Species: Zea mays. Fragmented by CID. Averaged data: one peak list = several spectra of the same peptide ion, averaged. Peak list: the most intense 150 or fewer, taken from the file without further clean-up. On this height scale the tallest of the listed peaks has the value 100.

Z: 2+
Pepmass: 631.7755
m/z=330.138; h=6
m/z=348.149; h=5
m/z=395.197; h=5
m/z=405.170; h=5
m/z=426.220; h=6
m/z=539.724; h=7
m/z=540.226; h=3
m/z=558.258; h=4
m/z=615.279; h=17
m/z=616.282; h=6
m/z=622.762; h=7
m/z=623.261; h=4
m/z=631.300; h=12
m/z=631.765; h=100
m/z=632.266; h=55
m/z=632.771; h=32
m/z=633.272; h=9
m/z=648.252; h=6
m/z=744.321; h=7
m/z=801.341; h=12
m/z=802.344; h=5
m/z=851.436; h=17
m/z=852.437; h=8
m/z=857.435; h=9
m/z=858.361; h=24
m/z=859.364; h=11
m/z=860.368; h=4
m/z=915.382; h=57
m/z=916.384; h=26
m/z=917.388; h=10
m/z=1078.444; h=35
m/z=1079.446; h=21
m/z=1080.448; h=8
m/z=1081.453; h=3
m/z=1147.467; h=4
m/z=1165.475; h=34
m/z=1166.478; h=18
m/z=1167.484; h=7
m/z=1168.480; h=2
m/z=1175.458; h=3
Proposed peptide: PSYGGGEGYYGR - secure
Bonds covered: 9 of 11 | Residues the ladder does not order: Y10-R12
Assignments: 330.138 = b3-H2O, 348.149 = b3, 395.197 = y3, 405.170 = b4, 539.724 = y10 2+, 540.226 = y10 2+ isotope, 558.258 = y4, 615.279 = y5, 616.282 = y5 isotope, 622.762 = precursor-H2O 2+, 623.261 = precursor-H2O 2+ isotope, 631.765 = precursor 2+, 632.266 = precursor 2+ isotope, 632.771 = precursor 2+ 2nd isotope, 633.272 = precursor 2+ 3rd isotope, 648.252 = b7, 744.321 = y6, 801.341 = y7, 802.344 = y7 isotope, 858.361 = y8, 859.364 = y8 isotope, 860.368 = y8 2nd isotope, 915.382 = y9, 916.384 = y9 isotope, 917.388 = y9 2nd isotope, 1078.444 = y10, 1079.446 = y10 isotope, 1080.448 = y10 2nd isotope, 1081.453 = y10 3rd isotope, 1147.467 = y11-H2O, 1165.475 = y11, 1166.478 = y11 isotope, 1167.484 = y11 2nd isotope, 1168.480 = y11 3rd isotope